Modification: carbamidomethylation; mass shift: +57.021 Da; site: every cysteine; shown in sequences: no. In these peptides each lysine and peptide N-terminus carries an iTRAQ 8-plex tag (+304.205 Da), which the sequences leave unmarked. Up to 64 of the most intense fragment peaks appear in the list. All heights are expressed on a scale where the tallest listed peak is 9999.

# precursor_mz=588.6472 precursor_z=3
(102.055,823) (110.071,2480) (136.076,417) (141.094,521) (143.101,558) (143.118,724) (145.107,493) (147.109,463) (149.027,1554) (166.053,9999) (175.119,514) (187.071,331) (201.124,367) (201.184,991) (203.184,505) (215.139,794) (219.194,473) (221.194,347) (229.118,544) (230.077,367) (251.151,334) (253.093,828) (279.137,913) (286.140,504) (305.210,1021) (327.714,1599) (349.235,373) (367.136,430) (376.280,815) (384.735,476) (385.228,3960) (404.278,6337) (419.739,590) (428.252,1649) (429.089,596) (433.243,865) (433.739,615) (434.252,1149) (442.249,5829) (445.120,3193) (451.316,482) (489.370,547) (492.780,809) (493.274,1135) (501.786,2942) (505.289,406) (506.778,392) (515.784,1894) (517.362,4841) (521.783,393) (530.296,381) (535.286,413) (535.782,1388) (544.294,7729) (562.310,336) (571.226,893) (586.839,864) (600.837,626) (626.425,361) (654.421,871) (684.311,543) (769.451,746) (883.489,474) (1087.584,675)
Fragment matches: 166.053 (y1) | 279.137 (y2) | 404.278 (b1) | 517.362 (b2) | 654.421 (b3) | 327.714 (b3^2) | 769.451 (b4) | 385.228 (b4^2) | 883.489 (b5) | 442.249 (b5^2) | 515.784 (b6^2) | 1087.584 (b7) | 544.294 (b7^2) | 600.837 (b8^2) | 215.139 (y2-CH4SO) | 433.243 (b5-H2O^2) | 433.739 (b5-NH3^2) | 506.778 (b6-H2O^2) | 535.286 (b7-H2O^2) | 535.782 (b7-NH3^2) | 376.280 (a1) | 489.370 (a2) | 626.425 (a3) | 187.071 (EG internal) | 201.124 (VE-CO internal) | 229.118 (VE internal) | 230.077 (DN internal) | 251.151 (IH internal) | 253.093 (HD internal) | 286.140 (VEG internal) | 367.136 (HDN internal) | 102.055 (immonium E) | 110.071 (immonium H) | 305.210 (intact tag)
Likeliest peptide: VIHDNFGIVEGLM(ox)
Reliability: 0.99
Mods: oxidation on M13
Formula: C72[13C]7H126N19[15N]O23S
Error: -1.9 ppm
Backbone bonds with an ion: 10 of 12
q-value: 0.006
Termini: one end was not made by the enzyme

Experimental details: The sample originates from Rattus rattus. Sample conditions: material: INS-1E insulinoma cells; strain: INS-1E. Proteolytic enzyme: trypsin. Which instrument and fragmentation? LTQ Orbitrap Velos and HCD.